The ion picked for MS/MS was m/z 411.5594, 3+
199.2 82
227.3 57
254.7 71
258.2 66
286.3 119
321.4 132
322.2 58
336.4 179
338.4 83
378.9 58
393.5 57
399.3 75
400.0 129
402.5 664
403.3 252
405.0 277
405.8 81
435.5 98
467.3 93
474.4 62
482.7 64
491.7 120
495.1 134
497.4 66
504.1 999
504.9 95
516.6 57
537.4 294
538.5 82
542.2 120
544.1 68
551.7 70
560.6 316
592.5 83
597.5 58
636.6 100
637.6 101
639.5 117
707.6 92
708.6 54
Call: LLHIDDELHK, probability 0.99
PTMs: none
Formula: C55H89N15O17
Intensity explained: 38%
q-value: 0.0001
Precursor neutral mass: 1231.656 Da
Order not shown by the fragments: E7-H9
Explained peaks: y5++ 321.4, y6++ 378.9, y7++ 435.5, y8++ 504.1, y9++ 560.6, b2+ 227.3, b5+ 592.5, b6+ 707.6, b9++ 544.1, a2+ or y3++ 199.2, y8+++ or a3+ 336.4, b6+ 13C 708.6

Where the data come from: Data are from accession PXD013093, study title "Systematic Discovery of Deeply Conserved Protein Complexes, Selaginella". The sample originates from Selaginella moellendorffii. Peptides were generated by digestion with trypsin. Instrument for these spectra: Orbitrap Fusion Lumos. Fragment tolerance: 0.5 m/z.